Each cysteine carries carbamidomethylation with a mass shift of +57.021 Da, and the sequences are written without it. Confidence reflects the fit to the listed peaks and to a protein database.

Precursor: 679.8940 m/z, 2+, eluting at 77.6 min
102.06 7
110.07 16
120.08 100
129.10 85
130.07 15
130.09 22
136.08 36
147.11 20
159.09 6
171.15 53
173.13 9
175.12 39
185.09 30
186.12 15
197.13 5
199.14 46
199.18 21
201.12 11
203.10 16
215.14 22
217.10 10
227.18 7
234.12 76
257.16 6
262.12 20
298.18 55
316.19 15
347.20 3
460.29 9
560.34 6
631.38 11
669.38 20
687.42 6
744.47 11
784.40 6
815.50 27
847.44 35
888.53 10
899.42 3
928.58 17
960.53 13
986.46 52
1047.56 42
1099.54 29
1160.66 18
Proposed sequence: VVISLCNIIATR - near certain, 99%
Modifications: only the fixed ones
Chemical formula: C59H107N17O17S
Mass error: -1.3 ppm
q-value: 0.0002
Protein: Hexokinase-1 (HXK1, Q42525)
Position in protein: 394-405
Observed mass: 1357.773 Da
Interpreted peaks: 171.15: a2, 175.12: y1, 199.14: b2, 347.20: y3, 460.29: y4, 687.42: y6, 847.44: y7, 960.53: y8, 1047.56: y9, 1160.66: y10
Probable second peptide in the scan: TTLLLALAGKLDK (2+), giving 147.11: y1, 203.10: b2, 560.34: y5, 631.38: y6, 815.50: y8, 928.58: y9

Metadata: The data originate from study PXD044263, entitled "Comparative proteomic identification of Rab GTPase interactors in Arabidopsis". The biological material was derived from Arabidopsis thaliana. Recorded for this sample: strain: Col-0; material: roots; treatment: naphthyl acetic acid; dose: 5 µM; time: 3 days after treatment (17 days growth); medium: 0.3x Murashige and Skoog, 1% sucrose, liquid; extract: anti-GFP co-immunoprecipitation of crosslinked microsomes. The digesting enzyme was trypsin. Measured on Q Exactive.